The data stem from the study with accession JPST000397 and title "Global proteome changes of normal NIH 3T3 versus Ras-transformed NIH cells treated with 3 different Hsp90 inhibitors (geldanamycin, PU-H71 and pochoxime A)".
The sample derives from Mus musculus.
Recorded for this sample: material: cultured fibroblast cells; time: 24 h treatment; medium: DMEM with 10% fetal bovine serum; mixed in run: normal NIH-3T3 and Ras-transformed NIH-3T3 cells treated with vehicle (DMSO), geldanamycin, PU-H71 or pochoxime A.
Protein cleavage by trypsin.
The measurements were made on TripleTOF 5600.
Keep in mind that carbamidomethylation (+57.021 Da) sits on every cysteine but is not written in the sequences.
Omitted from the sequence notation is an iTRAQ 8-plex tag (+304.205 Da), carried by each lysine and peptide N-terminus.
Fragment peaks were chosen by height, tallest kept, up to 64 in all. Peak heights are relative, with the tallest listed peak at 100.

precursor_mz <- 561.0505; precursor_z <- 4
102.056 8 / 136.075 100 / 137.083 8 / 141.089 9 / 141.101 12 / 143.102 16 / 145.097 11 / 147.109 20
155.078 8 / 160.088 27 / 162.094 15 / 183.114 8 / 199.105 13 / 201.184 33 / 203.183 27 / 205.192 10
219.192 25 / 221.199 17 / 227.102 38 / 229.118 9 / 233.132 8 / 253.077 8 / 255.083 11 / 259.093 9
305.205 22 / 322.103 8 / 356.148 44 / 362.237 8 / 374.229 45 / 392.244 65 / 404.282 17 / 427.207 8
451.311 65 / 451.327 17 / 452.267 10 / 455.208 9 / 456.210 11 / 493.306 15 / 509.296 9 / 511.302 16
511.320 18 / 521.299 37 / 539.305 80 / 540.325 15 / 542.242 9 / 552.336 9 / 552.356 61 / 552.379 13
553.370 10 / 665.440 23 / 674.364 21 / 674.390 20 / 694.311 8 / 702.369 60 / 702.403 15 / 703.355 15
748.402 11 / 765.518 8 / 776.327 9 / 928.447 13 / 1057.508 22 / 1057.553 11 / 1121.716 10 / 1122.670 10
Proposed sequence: SFYPEEVSSM(ox)VLTK (confidence 99%)
Mods: oxidation on M10; Calculated mass: 2240.1860 Da; Precursor error: -5.8 ppm; Intensity explained: 44%; Cleavages seen: 8 of 13; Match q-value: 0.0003; Stretches of unproven order: P4-E5, V7-V11
Identified fragments: {"136.075": "immonium Y", "322.103": "int(SSM(ox))", "392.244": "b1", "451.311": "y1", "455.208": "int(PEEV)", "511.320": "a2", "521.299": "b2-H2O", "539.305": "b2", "542.242": "int(PEEVS)", "552.356": "y2", "665.440": "y3", "674.364": "a3", "702.369": "b3", "928.447": "b5", "1057.508": "b6"}